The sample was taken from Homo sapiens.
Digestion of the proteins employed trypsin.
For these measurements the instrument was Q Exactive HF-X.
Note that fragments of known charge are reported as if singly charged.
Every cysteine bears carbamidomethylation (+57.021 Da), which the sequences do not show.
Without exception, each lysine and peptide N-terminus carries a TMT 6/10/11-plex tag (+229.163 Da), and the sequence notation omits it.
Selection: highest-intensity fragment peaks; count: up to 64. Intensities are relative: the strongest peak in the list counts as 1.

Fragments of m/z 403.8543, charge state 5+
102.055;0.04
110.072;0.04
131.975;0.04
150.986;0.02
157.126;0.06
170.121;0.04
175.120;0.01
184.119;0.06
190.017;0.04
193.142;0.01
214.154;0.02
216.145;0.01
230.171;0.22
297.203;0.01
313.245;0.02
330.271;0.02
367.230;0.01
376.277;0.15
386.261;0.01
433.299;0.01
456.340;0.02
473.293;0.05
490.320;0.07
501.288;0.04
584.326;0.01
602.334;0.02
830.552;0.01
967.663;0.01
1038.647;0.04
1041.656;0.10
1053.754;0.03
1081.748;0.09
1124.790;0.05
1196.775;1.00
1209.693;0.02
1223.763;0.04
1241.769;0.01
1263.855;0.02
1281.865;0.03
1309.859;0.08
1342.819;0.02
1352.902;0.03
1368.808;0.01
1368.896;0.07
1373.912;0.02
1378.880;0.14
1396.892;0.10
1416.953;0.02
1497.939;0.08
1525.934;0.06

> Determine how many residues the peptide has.
9 residues in total.

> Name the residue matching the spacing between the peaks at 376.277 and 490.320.
Peak-to-peak difference 114.043; matches asparagine (N), residue mass 114.043.

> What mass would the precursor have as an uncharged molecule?
Mass (neutral) 2014.235 Da, computed as (m/z − 1.00728) × 5.

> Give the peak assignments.
376.277 y1 +K
490.320 y2 +N
367.230 b1 +H
184.119 b1^2
1081.748 b3 +KK
1196.775 b4 +D
1309.859 b5 +I
1396.892 b6 +S
1525.934 b7 +E
473.293 y2-NH3
602.334 y3-NH3
1378.880 b6-H2O
1053.754 a3
1281.865 a5
1368.896 a6
1497.939 a7
830.552 int(KKD)
102.055 imm E
110.072 imm H
230.171 cleaved tag

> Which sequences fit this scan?
HKKDISENK [almost certain]

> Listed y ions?
y1 and y2.